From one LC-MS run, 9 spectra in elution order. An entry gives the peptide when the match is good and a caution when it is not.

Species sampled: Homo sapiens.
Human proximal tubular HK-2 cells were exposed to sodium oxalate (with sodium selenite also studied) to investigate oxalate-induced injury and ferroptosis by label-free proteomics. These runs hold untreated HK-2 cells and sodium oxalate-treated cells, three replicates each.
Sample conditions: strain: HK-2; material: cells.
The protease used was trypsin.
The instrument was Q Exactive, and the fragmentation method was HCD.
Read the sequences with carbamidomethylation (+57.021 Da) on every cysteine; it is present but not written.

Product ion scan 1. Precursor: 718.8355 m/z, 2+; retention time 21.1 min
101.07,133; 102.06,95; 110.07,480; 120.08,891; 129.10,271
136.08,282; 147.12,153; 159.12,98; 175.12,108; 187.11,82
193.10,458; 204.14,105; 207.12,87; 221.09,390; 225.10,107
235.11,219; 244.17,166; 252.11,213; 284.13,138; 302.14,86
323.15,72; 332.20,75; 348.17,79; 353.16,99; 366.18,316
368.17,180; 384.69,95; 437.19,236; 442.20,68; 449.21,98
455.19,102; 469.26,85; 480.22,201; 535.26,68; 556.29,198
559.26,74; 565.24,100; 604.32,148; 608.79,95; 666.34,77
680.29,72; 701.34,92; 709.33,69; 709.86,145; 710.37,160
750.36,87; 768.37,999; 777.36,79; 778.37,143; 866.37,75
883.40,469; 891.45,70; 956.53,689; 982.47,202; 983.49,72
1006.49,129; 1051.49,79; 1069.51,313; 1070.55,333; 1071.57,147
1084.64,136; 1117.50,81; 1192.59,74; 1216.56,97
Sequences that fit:
  GYFSVDPDSHQGK	0.99
Modifications: none | Intensity explained: 61% | Taxon: Homo sapiens | Residues whose order the peaks leave open: G1-Y2, P7-D8
Fragment assignments: imm. Q at 101.07, imm. H at 110.07, imm. F at 120.08, y1-H2O at 129.10, imm. Y at 136.08, y1 at 147.12, y2-NH3 at 187.11, a2 at 193.10, y2 at 204.14, b2 at 221.09, internal SH at 225.10, internal FS at 235.11, y3 at 332.20, b3 at 368.17, y7 2+ at 384.69, b4-H2O at 437.19, y8 2+ at 442.20, internal FSVD at 449.21, b4 at 455.19, y4 at 469.26, y10 2+ at 535.26, y5 at 556.29, internal PDSHQ at 565.24, y11 2+ at 608.79, y7-H2O at 750.36, y7 at 768.37, y8-NH3 at 866.37, y8 at 883.40, y9 at 982.47, y10-H2O at 1051.49, y10 at 1069.51

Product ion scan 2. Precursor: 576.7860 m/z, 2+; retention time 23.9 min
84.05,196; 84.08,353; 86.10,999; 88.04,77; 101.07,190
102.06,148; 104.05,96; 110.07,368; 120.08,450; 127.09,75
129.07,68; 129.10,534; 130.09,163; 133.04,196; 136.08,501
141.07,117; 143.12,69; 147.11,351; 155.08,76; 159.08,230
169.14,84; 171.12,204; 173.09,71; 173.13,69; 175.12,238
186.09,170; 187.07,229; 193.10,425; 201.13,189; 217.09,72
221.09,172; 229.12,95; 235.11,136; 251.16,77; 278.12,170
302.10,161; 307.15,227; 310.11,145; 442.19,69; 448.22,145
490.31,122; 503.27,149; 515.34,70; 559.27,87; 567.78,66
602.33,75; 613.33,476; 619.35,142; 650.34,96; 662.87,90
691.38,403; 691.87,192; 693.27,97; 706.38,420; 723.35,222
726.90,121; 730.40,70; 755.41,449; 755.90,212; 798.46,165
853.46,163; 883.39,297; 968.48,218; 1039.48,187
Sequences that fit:
  IGVCFQGSER	0.80
Fragment assignments: imm. E-H2O at 84.05, imm. L/I at 86.10, imm. Q at 101.07, imm. E at 102.06, imm. F at 120.08, imm. C(cam) at 133.04, a2 at 143.12, b2 at 171.12, y1 at 175.12, y7 2+ at 442.19, y4 at 448.22, b5-H2O at 559.27, precursor-H2O 2+ at 567.78, y6 at 723.35, y7 at 883.39, y9 at 1039.48

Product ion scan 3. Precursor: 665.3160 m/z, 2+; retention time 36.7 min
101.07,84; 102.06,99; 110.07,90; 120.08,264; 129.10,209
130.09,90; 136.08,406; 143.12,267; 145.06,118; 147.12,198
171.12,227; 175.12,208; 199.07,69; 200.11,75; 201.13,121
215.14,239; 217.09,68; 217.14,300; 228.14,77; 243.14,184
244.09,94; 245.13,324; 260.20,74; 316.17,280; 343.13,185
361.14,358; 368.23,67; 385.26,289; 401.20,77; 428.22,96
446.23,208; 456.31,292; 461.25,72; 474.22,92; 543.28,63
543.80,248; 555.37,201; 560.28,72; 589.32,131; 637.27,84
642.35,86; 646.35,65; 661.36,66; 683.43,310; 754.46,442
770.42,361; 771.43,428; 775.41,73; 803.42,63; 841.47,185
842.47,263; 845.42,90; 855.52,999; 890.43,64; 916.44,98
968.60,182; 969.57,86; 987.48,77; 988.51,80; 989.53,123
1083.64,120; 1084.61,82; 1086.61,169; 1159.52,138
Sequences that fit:
  VAGDAACFYDIK	0.70
Fragment assignments: imm. F at 120.08, y1-H2O at 129.10, y1-NH3 at 130.09, imm. Y at 136.08, a2 at 143.12, y1 at 147.12, b2 at 171.12, b3 at 228.14, y2 at 260.20, y7 at 916.44, y8 at 987.48, y10 at 1159.52

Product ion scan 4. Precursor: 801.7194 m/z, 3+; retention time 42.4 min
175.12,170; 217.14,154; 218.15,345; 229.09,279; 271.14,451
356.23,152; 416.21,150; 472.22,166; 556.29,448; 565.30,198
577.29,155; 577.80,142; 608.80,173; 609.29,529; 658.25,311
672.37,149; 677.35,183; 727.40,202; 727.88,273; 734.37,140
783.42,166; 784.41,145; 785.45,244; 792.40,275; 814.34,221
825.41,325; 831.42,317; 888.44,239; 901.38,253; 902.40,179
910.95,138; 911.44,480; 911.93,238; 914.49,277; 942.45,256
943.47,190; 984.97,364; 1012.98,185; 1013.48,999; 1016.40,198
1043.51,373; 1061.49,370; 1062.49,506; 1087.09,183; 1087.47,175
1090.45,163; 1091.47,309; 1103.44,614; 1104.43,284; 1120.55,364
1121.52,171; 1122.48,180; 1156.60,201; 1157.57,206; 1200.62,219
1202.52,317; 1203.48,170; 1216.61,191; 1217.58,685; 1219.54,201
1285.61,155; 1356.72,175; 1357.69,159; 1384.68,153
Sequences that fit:
  RDVSLTIENTAVSDSGVYCCR isolated at M+1	0.99
Modifications: only the fixed ones | Intensity explained: 21% | Taxon: Homo sapiens | Residues whose order the peaks leave open: R1-T6, N9-T10, G16-V17, Y18-C20
Fragment assignments: y1 at 175.12, b10-H2O 2+ at 556.29, b10 2+ at 565.30, y4 at 658.25, b6 at 672.37, b7 at 785.45, y6 at 814.34, y7 at 901.38, b8 at 914.49, y8 at 1016.40, y9 at 1103.44, b11 at 1200.62, y10 at 1202.52

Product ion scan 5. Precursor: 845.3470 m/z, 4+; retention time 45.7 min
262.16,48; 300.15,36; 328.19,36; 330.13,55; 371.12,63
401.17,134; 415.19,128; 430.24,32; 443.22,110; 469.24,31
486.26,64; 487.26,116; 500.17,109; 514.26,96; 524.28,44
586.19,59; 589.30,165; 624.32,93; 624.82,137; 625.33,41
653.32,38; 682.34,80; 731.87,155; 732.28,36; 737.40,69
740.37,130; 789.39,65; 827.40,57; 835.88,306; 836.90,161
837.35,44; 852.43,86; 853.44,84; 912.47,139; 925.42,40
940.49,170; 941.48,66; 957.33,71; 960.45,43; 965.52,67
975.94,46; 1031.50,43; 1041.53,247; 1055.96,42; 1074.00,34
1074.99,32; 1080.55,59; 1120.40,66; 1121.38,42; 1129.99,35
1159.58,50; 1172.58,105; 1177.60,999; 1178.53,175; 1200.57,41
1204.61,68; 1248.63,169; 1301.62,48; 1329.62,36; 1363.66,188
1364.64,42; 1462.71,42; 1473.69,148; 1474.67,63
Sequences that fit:
  HQCCPGCGYFCTAGNFMECQPESSISHR isolated at M+1	0.60
Fragment assignments: y8 at 912.47, y16 2+ at 925.42, b8 at 957.33, y17 2+ at 975.94, y18 2+ at 1055.96, b9 at 1120.40, y10 at 1200.57, y11 at 1329.62

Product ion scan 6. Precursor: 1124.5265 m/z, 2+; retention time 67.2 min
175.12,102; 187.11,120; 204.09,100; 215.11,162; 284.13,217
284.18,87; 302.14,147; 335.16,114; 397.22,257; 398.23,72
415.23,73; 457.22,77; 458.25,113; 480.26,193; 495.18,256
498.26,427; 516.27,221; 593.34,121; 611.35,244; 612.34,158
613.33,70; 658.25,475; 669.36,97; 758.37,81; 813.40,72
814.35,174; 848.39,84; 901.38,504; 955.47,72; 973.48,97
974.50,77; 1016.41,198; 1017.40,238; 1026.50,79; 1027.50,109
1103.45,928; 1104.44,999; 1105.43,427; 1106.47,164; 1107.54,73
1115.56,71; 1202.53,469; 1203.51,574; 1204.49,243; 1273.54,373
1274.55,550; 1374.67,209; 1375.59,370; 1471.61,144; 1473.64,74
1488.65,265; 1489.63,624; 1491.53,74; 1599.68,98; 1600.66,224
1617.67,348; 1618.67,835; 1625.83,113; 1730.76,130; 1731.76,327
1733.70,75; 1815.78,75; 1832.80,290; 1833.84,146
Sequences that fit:
  DVSLTIENTAVSDSGVYCCR isolated at M+2	0.90
  DVSLTIEN[+0.9840]TAVSDSGVYCCR isolated at M+1	0.05
Modifications: only the fixed ones | Intensity explained: 60% | Taxon: Homo sapiens | Residues whose order the peaks leave open: D1-V2, N8-T9, G15-V16
Fragment assignments, taking the likeliest candidate: y1 at 175.12, a2 at 187.11, b2 at 215.11, b3-H2O at 284.13, b3 at 302.14, y2 at 335.16, b4-H2O at 397.22, b4 at 415.23, y3 at 495.18, b5-H2O at 498.26, b5 at 516.27, b6-H2O at 611.35, y4 at 658.25, y6 at 814.35, y7 at 901.38, b9-H2O at 955.47, b9 at 973.48, y8 at 1016.41, y8 13C at 1017.40, b10-H2O at 1026.50, b10-NH3 at 1027.50, y9 at 1103.45, y10 at 1202.53, y11 at 1273.54, y11 13C at 1274.55, y13-NH3 at 1471.61, y13 at 1488.65, y14-H2O at 1599.68, y14-NH3 at 1600.66, y14 at 1617.67, y14 13C at 1618.67, y15 at 1730.76, y15 13C at 1731.76

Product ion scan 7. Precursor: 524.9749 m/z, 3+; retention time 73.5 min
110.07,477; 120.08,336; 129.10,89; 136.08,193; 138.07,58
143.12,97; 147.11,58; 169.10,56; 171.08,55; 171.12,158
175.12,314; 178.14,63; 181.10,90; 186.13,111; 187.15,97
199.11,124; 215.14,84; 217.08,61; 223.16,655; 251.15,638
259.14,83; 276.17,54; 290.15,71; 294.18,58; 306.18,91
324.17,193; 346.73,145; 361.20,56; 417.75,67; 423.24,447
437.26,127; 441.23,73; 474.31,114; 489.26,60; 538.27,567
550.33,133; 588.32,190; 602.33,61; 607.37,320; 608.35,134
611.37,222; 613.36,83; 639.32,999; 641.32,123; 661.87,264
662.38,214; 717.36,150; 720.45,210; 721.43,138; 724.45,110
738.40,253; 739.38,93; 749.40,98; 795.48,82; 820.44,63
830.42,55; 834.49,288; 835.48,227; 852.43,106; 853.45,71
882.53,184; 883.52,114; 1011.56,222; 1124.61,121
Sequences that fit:
  HLPTIESAIHSVLR	0.99
Modifications: none | Intensity explained: 33% | Taxon: Homo sapiens | Residues whose order the peaks leave open: H1-L2, T4-I5, S11-L13
Fragment assignments: imm. H at 110.07, y1 at 175.12, a2 at 223.16, b2 at 251.15, y5 2+ at 306.18, internal HSV at 324.17, internal PTIE at 441.23, y4 at 474.31, y5 at 611.37, y11 2+ at 613.36, y12 2+ at 661.87, y6 at 724.45, y7 at 795.48, y8 at 882.53, y9 at 1011.56

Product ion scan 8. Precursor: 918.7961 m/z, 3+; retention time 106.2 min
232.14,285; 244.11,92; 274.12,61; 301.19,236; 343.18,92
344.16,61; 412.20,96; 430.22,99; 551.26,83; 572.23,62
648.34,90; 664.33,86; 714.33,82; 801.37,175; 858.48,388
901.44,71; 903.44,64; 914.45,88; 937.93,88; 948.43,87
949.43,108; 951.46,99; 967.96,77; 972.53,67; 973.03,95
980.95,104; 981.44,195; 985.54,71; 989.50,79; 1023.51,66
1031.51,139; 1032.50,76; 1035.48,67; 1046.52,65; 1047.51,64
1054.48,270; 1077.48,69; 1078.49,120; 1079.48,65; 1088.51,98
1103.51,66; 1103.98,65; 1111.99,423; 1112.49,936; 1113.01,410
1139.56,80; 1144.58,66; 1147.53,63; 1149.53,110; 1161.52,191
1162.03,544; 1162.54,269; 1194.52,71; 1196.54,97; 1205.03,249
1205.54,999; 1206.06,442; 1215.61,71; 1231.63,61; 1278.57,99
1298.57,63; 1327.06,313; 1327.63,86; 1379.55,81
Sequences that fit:
  VEDLSDAAIISTSTAECMPISASIDR isolated at M+2	0.85
Modifications: only the fixed ones | Intensity explained: 13% | Taxon: Homo sapiens | Residues whose order the peaks leave open: V1-D6, I10-T12, S13-A15, P19-I20, S21-R26
Fragment assignments: y6 at 648.34, b8 at 801.37, y8 at 858.48, b9 at 914.45, y18-NH3 2+ at 967.96, y9 at 989.50, y20 2+ at 1047.51, y22-H2O 2+ at 1139.56, y10 at 1149.53, b12 at 1215.61, y11 at 1278.57

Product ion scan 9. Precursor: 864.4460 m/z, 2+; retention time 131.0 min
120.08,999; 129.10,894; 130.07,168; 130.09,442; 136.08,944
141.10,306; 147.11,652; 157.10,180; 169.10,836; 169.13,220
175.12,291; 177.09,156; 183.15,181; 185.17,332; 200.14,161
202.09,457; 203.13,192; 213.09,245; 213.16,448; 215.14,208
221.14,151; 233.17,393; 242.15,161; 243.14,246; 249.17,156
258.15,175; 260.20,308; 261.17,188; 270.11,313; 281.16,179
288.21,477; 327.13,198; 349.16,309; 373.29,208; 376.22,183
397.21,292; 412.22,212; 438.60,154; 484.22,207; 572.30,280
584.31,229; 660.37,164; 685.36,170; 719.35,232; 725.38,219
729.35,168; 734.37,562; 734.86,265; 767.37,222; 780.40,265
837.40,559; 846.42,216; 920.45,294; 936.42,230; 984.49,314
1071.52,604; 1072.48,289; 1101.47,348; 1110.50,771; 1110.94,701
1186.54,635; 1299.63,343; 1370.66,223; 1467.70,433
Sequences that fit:
  FIPAIDSFGFETDLR	0.99
Modifications: none | Intensity explained: 29% | Taxon: Homo sapiens | Residues whose order the peaks leave open: F1-I2, F10-D13
Fragment assignments: imm. F at 120.08, y1 at 175.12, a2 at 233.17, b2 at 261.17, y2 at 288.21, y13 2+ at 734.37, y6 at 780.40, y7 at 837.40, y8 at 984.49, y9 at 1071.52, y10 at 1186.54, y11 at 1299.63, y12 at 1370.66, y13 at 1467.70